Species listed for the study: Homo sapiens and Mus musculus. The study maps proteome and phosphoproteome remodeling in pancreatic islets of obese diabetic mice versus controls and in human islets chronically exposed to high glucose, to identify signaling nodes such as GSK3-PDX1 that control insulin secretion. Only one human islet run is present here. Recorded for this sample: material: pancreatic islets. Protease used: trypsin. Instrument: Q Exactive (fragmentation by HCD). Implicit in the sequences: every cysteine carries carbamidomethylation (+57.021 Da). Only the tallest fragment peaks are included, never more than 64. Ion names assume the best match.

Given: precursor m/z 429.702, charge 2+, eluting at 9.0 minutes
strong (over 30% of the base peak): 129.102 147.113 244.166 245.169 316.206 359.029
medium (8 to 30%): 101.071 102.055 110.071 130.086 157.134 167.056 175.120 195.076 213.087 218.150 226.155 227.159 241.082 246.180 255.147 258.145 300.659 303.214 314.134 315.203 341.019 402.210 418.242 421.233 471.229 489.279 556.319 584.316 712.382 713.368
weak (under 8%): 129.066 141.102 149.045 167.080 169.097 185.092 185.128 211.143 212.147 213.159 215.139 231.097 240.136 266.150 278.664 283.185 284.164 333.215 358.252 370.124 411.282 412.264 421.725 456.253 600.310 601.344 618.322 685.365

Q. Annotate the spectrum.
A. {"147.113": "y1", "303.214": "y2", "418.242": "y3", "489.279": "y4", "618.322": "y5", "241.082": "b2", "370.124": "b3", "129.102": "y1-H2O", "130.086": "y1-NH3", "600.310": "y5-H2O", "300.659": "y5-H2O++", "213.087": "a2", "101.071": "imm Q", "102.055": "imm E"}

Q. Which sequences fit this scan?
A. (-17.03)-QEEADRK
Conf.: 0.99

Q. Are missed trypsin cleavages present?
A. Total missed: 1 (after R6).

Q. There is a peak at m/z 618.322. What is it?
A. m/z 618.322 is y5: the last 5 residues (EADRK), charge 1+.